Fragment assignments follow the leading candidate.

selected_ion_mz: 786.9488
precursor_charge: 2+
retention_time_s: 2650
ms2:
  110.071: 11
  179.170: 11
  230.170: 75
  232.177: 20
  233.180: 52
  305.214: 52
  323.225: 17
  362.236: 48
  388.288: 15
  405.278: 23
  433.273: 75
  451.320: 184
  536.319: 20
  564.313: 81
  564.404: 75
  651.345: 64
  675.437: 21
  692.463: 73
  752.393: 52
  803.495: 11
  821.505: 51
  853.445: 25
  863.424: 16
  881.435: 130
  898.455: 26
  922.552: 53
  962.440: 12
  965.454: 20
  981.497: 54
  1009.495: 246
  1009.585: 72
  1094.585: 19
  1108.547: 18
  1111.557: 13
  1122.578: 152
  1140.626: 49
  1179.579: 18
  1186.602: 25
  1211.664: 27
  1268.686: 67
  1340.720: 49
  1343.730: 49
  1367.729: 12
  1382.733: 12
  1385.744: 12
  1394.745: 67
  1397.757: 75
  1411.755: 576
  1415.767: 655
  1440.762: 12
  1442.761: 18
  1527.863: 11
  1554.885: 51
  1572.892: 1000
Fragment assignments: 451.320 y1, 564.404 y2, 692.463 y3, 821.505 y4, 922.552 y5, 1009.585 y6, 1140.626 y7, 1211.664 y8, 362.236 b1, 433.273 b2, 564.313 b3, 651.345 b4, 752.393 b5, 881.435 b6, 1009.495 b7, 1122.578 b8, 675.437 y3-NH3, 803.495 y4-H2O, 863.424 b6-H2O, 405.278 a2, 536.319 a3, 853.445 a6, 981.497 a7, 1094.585 a8, 1572.892 precursor, 305.214 cleaved tag
Interpretation: [TMTpro]-GAMSTEQIK[TMTpro], 0.99
Modifications: a TMTpro tag on the N-terminus and a TMTpro tag on K9; Formula: C55[13C]14H119N13[15N]4O21S; Share of listed intensity explained: 57%; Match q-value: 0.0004; Protein's organism: Rattus norvegicus; Neutral mass: 1571.883 Da

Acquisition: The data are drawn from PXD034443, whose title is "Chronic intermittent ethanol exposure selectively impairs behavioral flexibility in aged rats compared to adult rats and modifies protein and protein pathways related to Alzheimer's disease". The specimen is from Rattus norvegicus. The sample: material: hippocampus; time: aged (70 weeks old at start); tmt mix: ethanol gavage and water gavage rats; fraction: 2. Cleaved with trypsin. Recorded on Q Exactive HF.